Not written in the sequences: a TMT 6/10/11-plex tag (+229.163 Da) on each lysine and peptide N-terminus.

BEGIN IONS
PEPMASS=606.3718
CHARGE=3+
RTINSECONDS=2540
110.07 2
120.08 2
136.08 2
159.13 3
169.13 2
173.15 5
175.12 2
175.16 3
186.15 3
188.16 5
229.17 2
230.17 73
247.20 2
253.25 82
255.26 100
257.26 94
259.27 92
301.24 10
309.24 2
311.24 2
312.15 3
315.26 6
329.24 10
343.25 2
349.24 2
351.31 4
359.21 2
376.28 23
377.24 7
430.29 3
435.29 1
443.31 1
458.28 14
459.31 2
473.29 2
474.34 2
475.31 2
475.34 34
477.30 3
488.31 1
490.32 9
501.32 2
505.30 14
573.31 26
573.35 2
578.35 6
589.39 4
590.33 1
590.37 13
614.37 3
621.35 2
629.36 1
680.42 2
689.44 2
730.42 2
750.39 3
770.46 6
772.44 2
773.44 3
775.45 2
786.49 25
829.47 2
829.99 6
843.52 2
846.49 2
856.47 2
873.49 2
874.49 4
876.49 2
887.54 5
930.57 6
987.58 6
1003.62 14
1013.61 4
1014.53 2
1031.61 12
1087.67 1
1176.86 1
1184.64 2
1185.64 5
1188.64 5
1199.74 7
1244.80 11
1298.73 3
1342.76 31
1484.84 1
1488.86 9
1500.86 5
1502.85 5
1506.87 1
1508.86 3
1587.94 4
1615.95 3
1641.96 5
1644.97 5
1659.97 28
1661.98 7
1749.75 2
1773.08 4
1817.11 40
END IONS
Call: VEDKTPVDVK, firm
Backbone bonds with an ion: 9 of 9
Taxon: Pisum sativum
Measured neutral mass: 1816.094 Da
Order not shown by the fragments: none
Interpreted peaks:
mz,ion
230.17,tag ion
301.24,a1
312.15,internal PVD
329.24,b1
376.28,y1
430.29,a2
458.28,b2
475.34,y2
573.31,b3
590.37,y3
614.37,b7++
680.42,y8++
689.44,y4
786.49,y5
887.54,y6
930.57,b4
1003.62,a5
1013.61,b5-H2O
1031.61,b5
1244.80,y7
1342.76,b8
1488.86,y9
1817.11,parent

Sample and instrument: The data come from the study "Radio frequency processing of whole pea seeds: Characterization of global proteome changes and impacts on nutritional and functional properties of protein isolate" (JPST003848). Source organism: Lathyrus oleraceus subsp. oleraceus. Sample details: material: seed protein isolate. Enzymatic digestion was performed using trypsin. Spectra from Q Exactive.